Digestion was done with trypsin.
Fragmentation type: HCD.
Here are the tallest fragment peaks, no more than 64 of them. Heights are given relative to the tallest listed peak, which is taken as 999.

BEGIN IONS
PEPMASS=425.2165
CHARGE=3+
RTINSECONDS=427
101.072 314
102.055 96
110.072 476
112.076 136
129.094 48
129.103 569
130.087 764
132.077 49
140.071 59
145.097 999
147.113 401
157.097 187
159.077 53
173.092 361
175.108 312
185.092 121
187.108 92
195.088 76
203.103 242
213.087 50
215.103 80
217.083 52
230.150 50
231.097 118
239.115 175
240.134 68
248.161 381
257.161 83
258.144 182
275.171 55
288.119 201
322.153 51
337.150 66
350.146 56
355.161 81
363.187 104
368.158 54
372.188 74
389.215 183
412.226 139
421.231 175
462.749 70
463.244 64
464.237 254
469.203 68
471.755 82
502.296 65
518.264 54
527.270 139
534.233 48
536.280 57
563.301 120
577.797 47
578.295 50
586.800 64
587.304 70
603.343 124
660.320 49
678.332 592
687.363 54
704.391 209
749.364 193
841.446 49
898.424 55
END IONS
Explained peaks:
130.087  y1-NH3
129.103  y1-H2O
110.072  Imm-H
147.113  y1
101.072  Imm-Q
175.108  a2
203.103  b2
704.391  y6
389.215  y3
258.144  y2-NH3
421.231  y7 2+
239.115  int TH
527.270  y9-H2O 2+
412.226  y7-H2O 2+
603.343  y5
185.092  b2-H2O
231.097  int TE
102.055  Imm-E
257.161  y2-H2O
471.755  y8 2+
372.188  y3-NH3
462.749  y8-H2O 2+
587.304  y10 2+ isotope
469.203  int TETH
502.296  y4
586.800  y10 2+
463.244  y8-NH3 2+
536.280  y9 2+
350.146  int ETH-H2O
275.171  y2
687.363  y6-NH3
368.158  int ETH
578.295  y10-H2O 2+ isotope
213.087  int TE-H2O
841.446  y7
577.797  y10-H2O 2+
Interpretation: TTETHTTINQK
Assignment confidence: strong
PTMs: none
Formula: C52H88N16O21
Precursor error: -2.6 ppm
Bond coverage: 10 of 10
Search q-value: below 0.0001
Residues the ladder does not order: none